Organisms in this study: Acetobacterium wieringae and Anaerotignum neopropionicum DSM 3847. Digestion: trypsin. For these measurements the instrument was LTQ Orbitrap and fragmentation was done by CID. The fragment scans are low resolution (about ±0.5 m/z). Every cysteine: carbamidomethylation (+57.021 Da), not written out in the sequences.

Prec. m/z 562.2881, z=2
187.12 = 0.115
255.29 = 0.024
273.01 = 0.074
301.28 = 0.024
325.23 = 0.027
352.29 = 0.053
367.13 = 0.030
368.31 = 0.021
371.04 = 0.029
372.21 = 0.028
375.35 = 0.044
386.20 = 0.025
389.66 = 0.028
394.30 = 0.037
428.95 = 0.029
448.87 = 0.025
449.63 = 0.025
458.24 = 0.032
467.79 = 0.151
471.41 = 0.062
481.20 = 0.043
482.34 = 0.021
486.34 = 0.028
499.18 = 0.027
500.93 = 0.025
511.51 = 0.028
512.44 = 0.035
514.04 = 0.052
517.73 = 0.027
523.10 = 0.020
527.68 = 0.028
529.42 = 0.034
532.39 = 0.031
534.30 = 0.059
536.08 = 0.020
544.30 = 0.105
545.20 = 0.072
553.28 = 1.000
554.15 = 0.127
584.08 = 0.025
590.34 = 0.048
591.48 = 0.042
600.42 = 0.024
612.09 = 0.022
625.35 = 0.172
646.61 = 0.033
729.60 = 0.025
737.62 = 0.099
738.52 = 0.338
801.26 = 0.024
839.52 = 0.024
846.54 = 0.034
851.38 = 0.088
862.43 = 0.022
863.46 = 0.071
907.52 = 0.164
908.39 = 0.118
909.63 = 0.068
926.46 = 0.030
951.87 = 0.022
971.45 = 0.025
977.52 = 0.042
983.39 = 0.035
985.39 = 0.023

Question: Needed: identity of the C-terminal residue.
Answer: Lysine (K)

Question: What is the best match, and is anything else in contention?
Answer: GNTLIDDFTK
Confidence: 0.95

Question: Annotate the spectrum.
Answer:
b3-H2O 255.29
b4 386.20
y8-H2O 2+ 467.79
precursor-H2O 2+ 553.28
y5 625.35
y6 738.52
y7 851.38
b9 977.52